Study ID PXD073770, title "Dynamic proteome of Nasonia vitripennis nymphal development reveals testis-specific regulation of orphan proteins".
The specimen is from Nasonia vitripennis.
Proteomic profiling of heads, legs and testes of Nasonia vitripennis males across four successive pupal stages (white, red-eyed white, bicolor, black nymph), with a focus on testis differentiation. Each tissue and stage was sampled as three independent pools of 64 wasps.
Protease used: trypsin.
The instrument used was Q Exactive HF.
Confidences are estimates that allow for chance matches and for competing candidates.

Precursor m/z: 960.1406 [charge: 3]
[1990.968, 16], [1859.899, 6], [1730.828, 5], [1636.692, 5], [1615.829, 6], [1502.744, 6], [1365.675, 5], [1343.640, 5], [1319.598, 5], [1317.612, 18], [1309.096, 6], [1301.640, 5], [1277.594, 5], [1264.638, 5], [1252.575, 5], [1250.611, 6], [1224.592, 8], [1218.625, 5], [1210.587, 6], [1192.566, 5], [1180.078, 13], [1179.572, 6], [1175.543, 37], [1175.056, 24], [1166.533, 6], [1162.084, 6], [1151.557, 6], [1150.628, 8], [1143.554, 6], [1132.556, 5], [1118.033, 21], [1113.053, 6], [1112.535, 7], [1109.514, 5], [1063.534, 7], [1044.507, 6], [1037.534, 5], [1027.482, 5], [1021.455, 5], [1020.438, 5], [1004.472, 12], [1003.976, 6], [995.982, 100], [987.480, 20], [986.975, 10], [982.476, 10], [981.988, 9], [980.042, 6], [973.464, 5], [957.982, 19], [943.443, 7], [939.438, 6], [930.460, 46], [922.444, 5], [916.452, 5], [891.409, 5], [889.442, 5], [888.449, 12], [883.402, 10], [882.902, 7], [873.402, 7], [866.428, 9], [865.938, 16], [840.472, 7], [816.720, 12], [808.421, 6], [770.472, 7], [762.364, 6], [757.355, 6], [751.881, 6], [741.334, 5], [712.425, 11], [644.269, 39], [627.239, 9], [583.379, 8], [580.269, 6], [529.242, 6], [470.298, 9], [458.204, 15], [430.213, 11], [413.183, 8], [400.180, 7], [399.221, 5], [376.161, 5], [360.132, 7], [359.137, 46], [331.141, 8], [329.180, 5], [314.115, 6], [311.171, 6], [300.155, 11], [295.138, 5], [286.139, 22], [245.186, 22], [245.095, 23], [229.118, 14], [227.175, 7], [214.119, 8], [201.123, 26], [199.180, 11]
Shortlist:
  ILKDIEQFYNTHIDEMPM(ox)NVADLI 0.99
Mods: oxidation on M18 | Elemental formula: C128H200N30O41S2 | Calculated mass: 2877.3929 Da | Error: +2.5 ppm | Matched intensity: 62% | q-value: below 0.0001 | Observed mass: 2877.400 Da | Residues whose order the peaks leave open: K3-D4, F8-Y9, A21-D22
Ion assignments:
995.982,b16++
930.460,b15++
359.137,PM(ox)N internal
644.269,PM(ox)NVAD internal
201.123,DI-CO internal
1175.056,b19++
245.095,PM(ox) internal
286.139,VAD internal
245.186,y2
1118.033,b18++
987.480,b16-NH3++
1317.612,b22++
865.938,b14++
1990.968,b16
458.204,PM(ox)NV internal
229.118,DI internal
888.449,y8
300.155,ADL internal
712.425,b6
199.180,a2
986.975,b16-H2O++
470.298,b4
214.119,NV internal
1224.592,b20++
1150.628,b9
583.379,b5
840.472,b7
227.175,b2
400.180,NVAD internal
1044.507,b17++
751.881,b12++
1859.899,b15
808.421,b13++
1309.096,b22-NH3++
1615.829,b13
1166.533,b19-NH3++
1502.744,b12
757.355,y13++
529.242,PM(ox)NVA internal
1109.514,b18-NH3++
922.444,y23+++
399.221,VADL internal
1264.638,b10